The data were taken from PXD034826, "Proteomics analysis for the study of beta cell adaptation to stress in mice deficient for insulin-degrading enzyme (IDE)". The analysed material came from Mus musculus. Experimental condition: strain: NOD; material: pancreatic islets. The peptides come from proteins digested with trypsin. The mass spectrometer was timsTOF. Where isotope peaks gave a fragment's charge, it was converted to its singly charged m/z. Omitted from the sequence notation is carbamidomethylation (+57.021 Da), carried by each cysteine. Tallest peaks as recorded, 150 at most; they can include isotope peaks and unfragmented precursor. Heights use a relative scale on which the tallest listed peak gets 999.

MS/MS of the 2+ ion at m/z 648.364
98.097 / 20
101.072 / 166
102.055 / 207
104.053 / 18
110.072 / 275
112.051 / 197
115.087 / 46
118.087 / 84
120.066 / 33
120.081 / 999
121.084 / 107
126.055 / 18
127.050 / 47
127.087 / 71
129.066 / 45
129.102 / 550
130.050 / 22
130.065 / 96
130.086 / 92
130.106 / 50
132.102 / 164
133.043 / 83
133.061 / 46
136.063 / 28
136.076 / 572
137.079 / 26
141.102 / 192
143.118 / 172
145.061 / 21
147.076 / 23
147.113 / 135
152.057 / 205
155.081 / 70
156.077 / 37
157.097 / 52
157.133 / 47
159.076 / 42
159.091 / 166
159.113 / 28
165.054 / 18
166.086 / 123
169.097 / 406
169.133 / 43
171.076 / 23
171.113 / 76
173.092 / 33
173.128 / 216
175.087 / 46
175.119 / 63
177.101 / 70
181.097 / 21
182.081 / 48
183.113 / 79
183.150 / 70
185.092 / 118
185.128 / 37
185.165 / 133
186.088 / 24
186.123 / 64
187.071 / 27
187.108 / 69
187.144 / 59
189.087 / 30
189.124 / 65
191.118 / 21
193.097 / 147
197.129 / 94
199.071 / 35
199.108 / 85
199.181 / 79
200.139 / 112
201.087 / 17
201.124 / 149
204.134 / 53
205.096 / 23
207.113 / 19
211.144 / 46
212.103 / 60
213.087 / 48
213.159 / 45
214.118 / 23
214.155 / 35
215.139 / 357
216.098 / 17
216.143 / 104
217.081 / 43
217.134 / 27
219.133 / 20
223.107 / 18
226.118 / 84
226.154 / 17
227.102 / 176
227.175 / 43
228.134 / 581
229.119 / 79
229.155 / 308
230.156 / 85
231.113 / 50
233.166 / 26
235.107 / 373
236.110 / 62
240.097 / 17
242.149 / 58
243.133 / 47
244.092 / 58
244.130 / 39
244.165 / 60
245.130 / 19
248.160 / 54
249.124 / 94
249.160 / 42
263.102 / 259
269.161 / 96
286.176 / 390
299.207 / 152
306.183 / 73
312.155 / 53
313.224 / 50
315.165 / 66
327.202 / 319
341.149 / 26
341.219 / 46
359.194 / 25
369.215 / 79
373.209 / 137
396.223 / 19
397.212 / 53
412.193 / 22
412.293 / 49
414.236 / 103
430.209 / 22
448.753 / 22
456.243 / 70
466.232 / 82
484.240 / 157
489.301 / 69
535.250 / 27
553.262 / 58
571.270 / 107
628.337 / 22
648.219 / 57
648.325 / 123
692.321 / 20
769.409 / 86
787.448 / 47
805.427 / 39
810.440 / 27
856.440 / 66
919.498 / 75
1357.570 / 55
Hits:
  GGLVISPEGLSPAV (0.90)
Elemental formula: C58H98N14O19
Matched intensity: 16%
Cleavages seen: 9 of 13
Observed mass: 1294.713 Da
Order not shown by the fragments: G1-L3, P7-G9
Identified fragments: 118.087 = y1 | 189.124 = y2 | 286.176 = y3 | 373.209 = y4 | 769.409 = y8 | 856.440 = y9 | 228.134 = b3 | 327.202 = b4 | 810.440 = b9 | 171.113 = y2-H2O | 200.139 = a3 | 299.207 = a4 | 102.055 = Imm-E